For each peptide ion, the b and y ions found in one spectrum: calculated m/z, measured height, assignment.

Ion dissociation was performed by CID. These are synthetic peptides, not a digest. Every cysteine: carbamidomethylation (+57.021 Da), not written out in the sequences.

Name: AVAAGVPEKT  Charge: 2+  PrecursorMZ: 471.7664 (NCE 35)
171.113 27 b2
242.150 22 b3
248.160 15 y2
287.166 1 y5++
313.187 26 b4
315.676 1 y6++
351.195 1 y7++
370.208 32 b5
377.203 5 y3
386.714 19 y8++
412.237 5 b9++
436.248 2 y9++
474.256 1 y4
566.330 1 b7
573.324 11 y5
630.346 56 y6
695.372 10 b8
701.383 27 y7
772.420 100 y8
823.467 16 b9
871.488 1 y9

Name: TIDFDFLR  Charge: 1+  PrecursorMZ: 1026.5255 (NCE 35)
288.203 1 y2
330.166 1 b3
435.271 45 y3
477.234 1 b4
550.298 2 y4
592.261 2 b5
697.367 100 y5
739.330 2 b6
812.394 4 y6
852.414 1 b7
925.478 1 y7

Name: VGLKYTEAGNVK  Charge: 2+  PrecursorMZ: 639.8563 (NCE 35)
246.181 2 y2
270.181 2 b3
309.166 1 y6++
360.224 1 y3
396.219 1 b7++
398.276 8 b4
417.246 6 y4
431.737 1 b8++
441.222 1 y8++
460.248 1 b9++
488.283 22 y5
505.269 31 y9++
517.269 6 b10++
561.340 29 b5
561.811 29 y10++
566.803 6 b11++
590.322 18 y11++
617.325 14 y6
662.387 5 b6
718.373 45 y7
791.430 15 b7
862.467 6 b8
881.436 100 y8
919.488 4 b9
1009.531 10 y9
1033.531 10 b10
1122.615 2 y10
1132.600 11 b11
1179.637 1 y11

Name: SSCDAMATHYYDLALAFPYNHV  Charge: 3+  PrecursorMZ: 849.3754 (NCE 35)
255.145 1 y2
315.156 1 y5++
335.102 1 b3
369.188 1 y3
388.690 1 y6++
424.208 1 y7++
450.129 1 b4
480.751 1 y8++
481.179 1 b9++
516.269 1 y9++
521.166 1 b5
532.251 2 y4
562.710 1 b10++
629.304 71 y5
630.325 22 y11++
644.242 1 b11++
652.207 1 b6
711.856 1 y12++
723.244 1 b7
758.298 11 b13++
776.373 93 y6
793.816 42 b14++
824.291 1 b8
861.917 1 y14++
885.877 100 b16++
912.441 1 y15++
947.960 1 y16++
960.494 32 y8
961.350 9 b9
1013.480 1 y17++
1031.531 4 y9
1048.999 1 y18++
1089.469 1 b19++
1106.512 1 y19++
1124.414 1 b10
1144.615 1 y10
1186.527 1 y20++
1215.020 1 b21++
1259.642 1 y11
1287.477 1 b11
1402.504 1 b12
1422.705 1 y12
1515.588 1 b13
1585.769 1 y13
1586.625 2 b14
1699.709 1 b15
1770.746 1 b16
1917.815 1 b17

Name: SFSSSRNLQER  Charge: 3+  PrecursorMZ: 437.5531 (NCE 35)
175.119 1 y1
216.614 1 y3++
235.108 19 b2
273.156 1 y4++
304.162 1 y2
322.140 2 b3
326.656 1 b6++
330.177 1 y5++
408.228 3 y6++
409.172 1 b4
432.220 95 y3
451.744 2 y7++
495.260 5 y8++
496.204 4 b5
504.249 1 b9++
538.776 100 y9++
545.304 1 y4
568.770 1 b10++
612.310 1 y10++
652.305 1 b6
659.347 1 y5
766.348 1 b7
879.432 1 b8
902.480 1 y7

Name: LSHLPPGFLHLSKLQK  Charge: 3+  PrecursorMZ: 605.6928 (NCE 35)
201.123 1 b2
226.137 1 b4++
258.679 1 y4++
275.171 1 y2
302.195 2 y5++
323.190 1 b6++
338.182 11 b3
358.737 1 y6++
388.255 1 y3
425.235 1 b8++
427.266 4 y7++
451.266 16 b4
481.777 1 b9++
483.808 1 y8++
516.350 1 y4
548.319 2 b5
550.306 5 b10++
557.343 3 y9++
634.380 3 y11++
645.372 1 b6
650.364 1 b12++
682.906 100 y12++
702.393 1 b7
714.411 3 b13++
716.466 4 y6
739.448 23 y13++
770.954 1 b14++
807.978 4 y14++
834.983 2 b15++
849.462 1 b8
851.494 2 y15++
853.525 2 y7
962.546 2 b9
966.609 1 y8
1099.605 1 b10
1113.678 1 y9
1170.699 1 y10
1212.689 1 b11
1364.805 1 y12